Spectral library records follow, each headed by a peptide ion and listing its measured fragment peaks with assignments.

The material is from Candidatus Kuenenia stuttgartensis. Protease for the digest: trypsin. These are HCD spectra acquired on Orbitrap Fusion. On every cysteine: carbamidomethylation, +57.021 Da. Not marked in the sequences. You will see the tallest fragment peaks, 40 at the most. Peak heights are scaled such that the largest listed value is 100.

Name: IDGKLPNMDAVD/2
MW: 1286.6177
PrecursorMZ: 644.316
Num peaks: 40
129.103 69
136.076 19
143.119 25
160.044 21
171.048 75
171.114 18
173.472 27
175.120 22
178.054 77
201.124 30 a2
210.026 32
229.119 46 b2
233.114 53 y2
244.167 25
252.973 17
273.121 21
276.020 21
286.141 26 b3
414.237 22 b4
458.173 27 int(PNMD)
478.279 32
492.747 43 b9^2+
509.310 19 b5-H2O
514.268 21
527.322 45 b5
529.210 25 int(PNMDA)
731.427 18
756.374 32
761.317 30 y7
802.467 29
827.412 33
871.403 29
900.473 17
901.476 26
942.439 48
984.487 25 b9
1055.524 100 b10
1059.520 21 y10
1060.609 31
1174.542 23 y11
Reliability: 0.99

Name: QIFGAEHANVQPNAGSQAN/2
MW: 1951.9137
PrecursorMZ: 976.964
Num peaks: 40
133.062 11 y1
178.054 16
212.104 16 int(PN)
214.156 23 a2
216.099 13 int(SQ)
242.151 12 b2
273.121 9 int(GSQ)
283.142 17 int(PNA)
314.148 11 y3-H2O
332.158 10 y3
340.163 14 int(QPN)
344.158 20 int(AGSQ)
427.196 10 int(PNAGS)
476.212 9 y5
537.244 13
547.250 12 y6
550.276 10
555.255 22 int(PNAGSQ)
609.265 12
626.293 21
740.336 9 y8-H2O
741.320 31 y8-NH3
758.347 97 y8
766.356 14 b7-NH3
783.382 10 b7
837.392 13 b8-NH3
854.420 16 b8
868.396 11 y9-H2O
951.437 24 b9-NH3
954.448 17
968.464 18 b9
1049.521 13 b10-H2O
1050.506 39 b10-NH3
1067.532 49 b10
1177.581 31 b11-H2O
1178.566 96 b11-NH3
1195.591 100 b11
1389.663 9 b13-NH3
1460.701 9 b14-NH3
1477.725 10 b14
Reliability: 0.99

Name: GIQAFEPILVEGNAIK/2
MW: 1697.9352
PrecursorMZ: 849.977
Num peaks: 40
120.081 15 F immonium
143.119 25 a2
160.044 12
171.114 17 b2
176.021 10
178.054 100
199.182 9 int(IL-CO)
200.104 12 int(QA)
210.026 78
227.177 13 int(IL)
246.081 9
262.058 8
276.136 17
277.120 8 int(FE)
294.030 12
299.173 50 b3
370.210 28 b4
472.258 11
476.253 10
477.256 10
490.269 8
502.302 17 y5
511.291 11
590.341 13
610.359 11
622.030 9
631.345 18 y6
730.413 16 y7
794.444 9
843.497 18 y8
1053.635 99 y10
1164.668 9 y11-H2O
1182.678 35 y11
1257.579 9
1258.583 22
1329.747 24 y12
1330.750 25 y12 isotope
1359.633 8
1400.787 15 y13
1401.791 18 y13 isotope
Reliability: 0.99

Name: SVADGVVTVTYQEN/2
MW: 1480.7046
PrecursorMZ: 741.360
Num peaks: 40
133.062 37 y1
136.076 16 Y immonium
157.134 11
159.114 24 a2
178.054 23
187.109 20 b2
210.027 100
227.068 17
237.125 14 int(TY-CO)
244.094 36 y2-H2O
258.110 17 int(QE)
262.105 12 y2
265.120 10 int(TY)
278.035 7
292.131 18 int(YQ)
299.063 13
343.163 10 int(VADG)
355.126 8
372.153 25 y3-H2O
373.137 13 y3-NH3
390.164 20 y3
393.179 18 int(TYQ)
412.185 30 b5-H2O
421.174 8 int(YQE)
442.232 7
483.259 8
501.269 12 a6
511.254 32 b6-H2O
522.222 12 int(TYQE)
525.270 8
529.264 18 b6
545.307 11
553.228 8 y4
610.323 10 b7-H2O
612.302 9
628.332 7 b7
654.276 10 y5
692.376 10
711.371 15 b8-H2O
975.567 91
Reliability: 0.99